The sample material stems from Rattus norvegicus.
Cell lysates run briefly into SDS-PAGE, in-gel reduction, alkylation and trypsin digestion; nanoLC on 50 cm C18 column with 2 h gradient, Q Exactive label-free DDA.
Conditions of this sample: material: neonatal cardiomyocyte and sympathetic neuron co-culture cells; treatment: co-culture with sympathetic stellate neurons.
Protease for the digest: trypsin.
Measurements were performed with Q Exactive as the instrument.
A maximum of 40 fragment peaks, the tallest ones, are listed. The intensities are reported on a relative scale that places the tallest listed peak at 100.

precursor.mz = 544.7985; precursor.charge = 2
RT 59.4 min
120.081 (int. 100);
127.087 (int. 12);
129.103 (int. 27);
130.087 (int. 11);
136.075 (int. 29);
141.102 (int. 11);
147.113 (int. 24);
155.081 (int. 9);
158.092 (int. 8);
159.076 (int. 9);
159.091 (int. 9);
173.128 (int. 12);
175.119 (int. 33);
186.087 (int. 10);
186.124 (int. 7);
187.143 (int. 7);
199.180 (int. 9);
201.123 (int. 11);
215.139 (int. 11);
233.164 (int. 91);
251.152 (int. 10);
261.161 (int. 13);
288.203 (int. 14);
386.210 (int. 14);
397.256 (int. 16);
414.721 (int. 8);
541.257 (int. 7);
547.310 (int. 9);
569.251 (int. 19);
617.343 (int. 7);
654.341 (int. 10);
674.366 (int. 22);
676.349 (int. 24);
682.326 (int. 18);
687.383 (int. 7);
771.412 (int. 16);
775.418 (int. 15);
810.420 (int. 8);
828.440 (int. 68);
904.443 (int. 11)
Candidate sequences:
1. FIGPGGYHLK: secure
Modified residues: none
Calculated mass: 1087.5815 Da
Error: +0.9 ppm
Intensity explained: 63%
Cleavages seen: 6 of 9
Protein match: Polyribonucleotide nucleotidyltransferase 1, mitochondrial (Pnpt1, G3V6G7)
Position in protein: 620-629
Species: Rattus norvegicus
Observed mass: 1087.582 Da
Order taken from the database: F1-I2, G6-Y7, H8-L9
Ions assigned:
| m/z | ion |
|---|---|
| 120.081 | immonium F |
| 127.087 | internal GP-CO |
| 129.103 | y1-H2O |
| 130.087 | y1-NH3 |
| 136.075 | immonium Y |
| 147.113 | y1 |
| 155.081 | internal GP |
| 233.164 | a2 |
| 251.152 | internal HL |
| 261.161 | b2 |
| 386.210 | y7++ |
| 397.256 | y3 |
| 414.721 | y8++ |
| 617.343 | y5 |
| 674.366 | y6 |
| 771.412 | y7 |
| 828.440 | y8 |